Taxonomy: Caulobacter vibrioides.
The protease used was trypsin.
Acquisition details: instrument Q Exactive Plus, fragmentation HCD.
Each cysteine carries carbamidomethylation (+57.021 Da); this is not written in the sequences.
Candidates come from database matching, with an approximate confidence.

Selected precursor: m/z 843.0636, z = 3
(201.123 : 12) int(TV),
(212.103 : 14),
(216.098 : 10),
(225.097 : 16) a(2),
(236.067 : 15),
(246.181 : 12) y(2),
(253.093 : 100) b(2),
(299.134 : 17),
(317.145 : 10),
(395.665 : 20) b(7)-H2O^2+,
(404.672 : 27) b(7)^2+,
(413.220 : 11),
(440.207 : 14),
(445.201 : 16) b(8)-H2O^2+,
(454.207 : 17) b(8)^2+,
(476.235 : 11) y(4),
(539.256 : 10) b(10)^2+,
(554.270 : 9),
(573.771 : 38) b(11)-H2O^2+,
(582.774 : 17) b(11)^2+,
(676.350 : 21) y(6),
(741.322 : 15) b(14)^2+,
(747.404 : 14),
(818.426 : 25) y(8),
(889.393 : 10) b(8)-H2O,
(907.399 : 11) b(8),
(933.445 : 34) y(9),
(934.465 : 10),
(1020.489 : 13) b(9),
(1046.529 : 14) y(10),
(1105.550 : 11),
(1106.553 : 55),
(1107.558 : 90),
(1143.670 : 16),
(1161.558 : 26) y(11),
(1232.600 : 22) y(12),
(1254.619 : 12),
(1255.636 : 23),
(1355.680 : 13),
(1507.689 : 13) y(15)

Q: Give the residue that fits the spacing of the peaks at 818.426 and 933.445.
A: A residue mass of 115.027, that of aspartate (D), matches the observed gap of 115.019.

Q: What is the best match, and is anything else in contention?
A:
- DHPYGHTVIGSMADLDAASLDDVK, probability 0.99

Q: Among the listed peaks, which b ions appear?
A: b2, b7, b8, b9, b10, b11 and b14.

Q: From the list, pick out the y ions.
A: y2, y4, y6, y8, y9, y10, y11, y12 and y15.

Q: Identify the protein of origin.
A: M16 family peptidase (CCNA_02661, A0A0H3CB39), residues 211 to 234.

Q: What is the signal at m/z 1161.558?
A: The peak at m/z 1161.558 is assigned to y(11), which represents the last 11 residues (DLDAASLDDVK), charge 1+.